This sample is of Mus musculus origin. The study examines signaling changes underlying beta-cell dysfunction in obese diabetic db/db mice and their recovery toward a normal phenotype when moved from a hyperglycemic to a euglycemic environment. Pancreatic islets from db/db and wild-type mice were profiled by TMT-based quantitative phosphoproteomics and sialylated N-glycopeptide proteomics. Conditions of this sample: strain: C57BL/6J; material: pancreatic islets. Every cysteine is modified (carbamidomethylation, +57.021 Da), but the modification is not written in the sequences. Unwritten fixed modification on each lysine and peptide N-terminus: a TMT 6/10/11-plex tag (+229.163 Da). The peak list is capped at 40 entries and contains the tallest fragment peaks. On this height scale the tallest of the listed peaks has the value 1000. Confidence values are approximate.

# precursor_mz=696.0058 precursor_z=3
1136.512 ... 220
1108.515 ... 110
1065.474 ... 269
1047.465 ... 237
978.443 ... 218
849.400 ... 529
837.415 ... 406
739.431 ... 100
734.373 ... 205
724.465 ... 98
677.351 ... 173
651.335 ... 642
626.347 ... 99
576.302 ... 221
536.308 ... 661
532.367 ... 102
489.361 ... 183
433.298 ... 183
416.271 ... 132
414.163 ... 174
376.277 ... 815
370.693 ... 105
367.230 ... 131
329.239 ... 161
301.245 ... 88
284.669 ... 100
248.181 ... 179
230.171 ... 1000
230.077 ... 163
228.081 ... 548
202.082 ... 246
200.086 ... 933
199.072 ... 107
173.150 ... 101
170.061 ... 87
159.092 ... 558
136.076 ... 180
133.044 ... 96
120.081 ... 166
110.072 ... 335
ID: VSCTGN(deam)ESALWDCK
Estimated confidence: secure, 99%
Mods: deamidation on N6; Explained intensity: 61%; Bond coverage: 13 of 13; Organism: Mus musculus; Precursor neutral mass: 2084.996 Da; Residues whose order the peaks leave open: none
Ion assignments:
133.044	imm. C(cam)
159.092	imm. W
230.171	whole tag
301.245	a_1
329.239	b_1
376.277	y_1
416.271	b_2
536.308	y_2
576.302	b_3
651.335	y_3
677.351	b_4
734.373	b_5
837.415	y_4
849.400	b_6
978.443	b_7
1047.465	b_8-H2O
1065.474	b_8
1108.515	a_9
1136.512	b_9